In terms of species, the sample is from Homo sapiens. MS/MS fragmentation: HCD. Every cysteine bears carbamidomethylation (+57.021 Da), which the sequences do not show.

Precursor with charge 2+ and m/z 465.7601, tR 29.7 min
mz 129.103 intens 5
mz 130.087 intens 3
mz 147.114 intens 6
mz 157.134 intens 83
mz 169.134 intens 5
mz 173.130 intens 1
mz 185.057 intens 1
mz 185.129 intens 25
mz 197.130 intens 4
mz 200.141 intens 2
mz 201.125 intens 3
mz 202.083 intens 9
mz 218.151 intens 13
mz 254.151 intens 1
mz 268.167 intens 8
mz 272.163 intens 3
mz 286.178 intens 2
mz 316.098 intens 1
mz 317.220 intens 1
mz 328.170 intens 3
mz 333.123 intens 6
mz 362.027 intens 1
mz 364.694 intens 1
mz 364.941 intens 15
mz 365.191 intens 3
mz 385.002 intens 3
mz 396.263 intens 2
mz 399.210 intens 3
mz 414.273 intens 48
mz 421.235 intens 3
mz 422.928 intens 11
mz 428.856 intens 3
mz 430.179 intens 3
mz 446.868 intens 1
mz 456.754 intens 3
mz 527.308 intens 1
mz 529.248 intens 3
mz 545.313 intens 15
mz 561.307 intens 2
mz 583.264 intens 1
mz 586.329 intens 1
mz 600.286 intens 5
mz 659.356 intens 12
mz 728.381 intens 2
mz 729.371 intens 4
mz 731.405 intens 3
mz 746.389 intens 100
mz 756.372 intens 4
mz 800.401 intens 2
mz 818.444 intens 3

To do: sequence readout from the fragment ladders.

Converting the precursor at m/z 465.7601 (2+) to neutral mass gives 929.506 Da.

The y series goes from the C-terminus, and its starting value is water plus a proton (19.018):
y1 147.114: +128.096 = K
y2 218.151: +71.037 = A
y3 317.220: +99.069 = V
y4 414.273: +97.053 = P
y5 545.313: +131.040 = M
y6 659.356: +114.043 = N
y7 746.389: +87.033 = S
Difference between MH+ and the last y ion: 184.12 = a gap (could be A + L/I, in either order)

For the b series, read from the N-terminus and start from a proton (1.007):
b2 185.129: +184.122 = a gap (could be A + L/I, in either order)
b3 272.163: +87.034 = S

Combined: [184.122]SNMPVAK. These steps give only the mass of each gap.

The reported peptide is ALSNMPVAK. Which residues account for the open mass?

AL accounts for the 184.122 gap (calc. 184.121).
Whole peptide: calculated 929.500 Da, measured 929.506.

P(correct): 99%
Peak identities:
147.114  y1
218.151  y2
317.220  y3
414.273  y4
545.313  y5
659.356  y6
746.389  y7
185.129  b2
272.163  b3
129.103  y1-H2O
130.087  y1-NH3
200.141  y2-H2O
201.125  y2-NH3
396.263  y4-H2O
728.381  y7-H2O
729.371  y7-NH3
364.694  y7-H2O++
421.235  y8-H2O++
254.151  b3-H2O
157.134  a2
456.754  p-H2O++
169.134  int PV-CO
197.130  int PV
202.083  int SN
268.167  int PVA
328.170  int MPV
333.123  int SNM
399.210  int MPVA
430.179  int SNMP